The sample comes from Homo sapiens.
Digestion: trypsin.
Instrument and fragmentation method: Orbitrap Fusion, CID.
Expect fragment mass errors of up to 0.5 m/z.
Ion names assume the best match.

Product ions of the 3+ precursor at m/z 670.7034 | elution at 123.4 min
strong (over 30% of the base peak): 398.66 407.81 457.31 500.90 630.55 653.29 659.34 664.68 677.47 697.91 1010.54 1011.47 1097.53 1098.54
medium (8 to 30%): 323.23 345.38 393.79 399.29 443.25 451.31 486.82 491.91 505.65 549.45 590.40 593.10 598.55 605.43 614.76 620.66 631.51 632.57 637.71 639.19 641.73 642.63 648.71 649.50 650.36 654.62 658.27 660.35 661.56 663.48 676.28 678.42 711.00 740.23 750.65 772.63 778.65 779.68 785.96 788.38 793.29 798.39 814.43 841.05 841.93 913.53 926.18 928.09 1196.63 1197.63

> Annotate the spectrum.
- 798.39: y6
- 1010.54: y8
- 1097.53: y9
- 1196.63: y10
- 711.00: y12++
- 590.40: b3
- 677.47: b4
- 814.43: b5
- 407.81: b5++
- 500.90: b7++
- 650.36: b10++
- 788.38: b12++
- 491.91: b7-H2O++
- 697.91: b11-H2O++
- 457.31: y7++ or b6++
- 549.45: y9++ or b8++
- 913.53: b6 or y7
- 664.68: precursor-H2O+++
- 678.42: b4 isotope
- 1011.47: y8 isotope
- 1098.54: y9 isotope
- 1197.63: y10 isotope

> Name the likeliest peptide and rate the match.
[TMTpro]-ATISHVSPDSLYLFR [99%]

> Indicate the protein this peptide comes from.
Receptor-type tyrosine-protein phosphatase gamma (PTPRG, P23470), residues 408 to 422.